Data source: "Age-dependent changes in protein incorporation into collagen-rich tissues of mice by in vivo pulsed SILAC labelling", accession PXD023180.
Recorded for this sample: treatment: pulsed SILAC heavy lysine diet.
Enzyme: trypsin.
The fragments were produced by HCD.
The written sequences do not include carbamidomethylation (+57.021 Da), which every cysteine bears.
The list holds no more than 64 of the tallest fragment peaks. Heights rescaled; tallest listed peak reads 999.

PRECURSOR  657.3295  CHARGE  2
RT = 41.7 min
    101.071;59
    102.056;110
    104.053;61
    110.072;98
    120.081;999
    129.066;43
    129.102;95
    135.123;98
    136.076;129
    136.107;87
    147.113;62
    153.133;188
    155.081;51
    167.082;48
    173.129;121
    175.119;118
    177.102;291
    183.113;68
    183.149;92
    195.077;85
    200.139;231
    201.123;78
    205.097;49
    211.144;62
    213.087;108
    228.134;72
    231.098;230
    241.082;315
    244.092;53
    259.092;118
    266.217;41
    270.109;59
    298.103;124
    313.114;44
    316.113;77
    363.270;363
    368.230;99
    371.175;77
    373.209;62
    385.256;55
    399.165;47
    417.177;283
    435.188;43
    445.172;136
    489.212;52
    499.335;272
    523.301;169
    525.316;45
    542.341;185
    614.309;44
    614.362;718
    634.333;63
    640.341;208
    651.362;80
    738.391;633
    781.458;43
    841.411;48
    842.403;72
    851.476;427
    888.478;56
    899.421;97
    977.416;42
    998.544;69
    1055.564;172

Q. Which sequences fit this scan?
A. EEGFLSQCPIK(+6)
Est. probability: 99%

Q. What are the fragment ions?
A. 153.133 -> y1, 266.217 -> y2, 363.270 -> y3, 523.301 -> y4, 651.362 -> y5, 738.391 -> y6, 851.476 -> y7, 998.544 -> y8, 1055.564 -> y9, 259.092 -> b2, 316.113 -> b3, 135.123 -> y1-H2O, 136.107 -> y1-NH3, 634.333 -> y5-NH3, 241.082 -> b2-H2O, 298.103 -> b3-H2O, 445.172 -> b4-H2O, 102.056 -> a1, 231.098 -> a2, 173.129 -> internal LS-CO, 177.102 -> internal GF-CO, 183.113 -> internal LS-H2O, 183.149 -> internal PI-CO, 201.123 -> internal LS, 205.097 -> internal GF, 211.144 -> internal PI, 371.175 -> internal CPI, 489.212 -> internal LSQC, 101.071 -> imm Q, 120.081 -> imm F

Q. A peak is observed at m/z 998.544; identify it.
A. The peak at m/z 998.544 is the ion y8, which here means the last 8 residues (FLSQCPIK), charge 1+.

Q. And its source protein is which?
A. Ectonucleotide pyrophosphatase/phosphodiesterase family member 1 (Enpp1, P06802), residues 589 to 599.

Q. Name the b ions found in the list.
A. b2 and b3.

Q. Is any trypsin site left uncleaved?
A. There are none.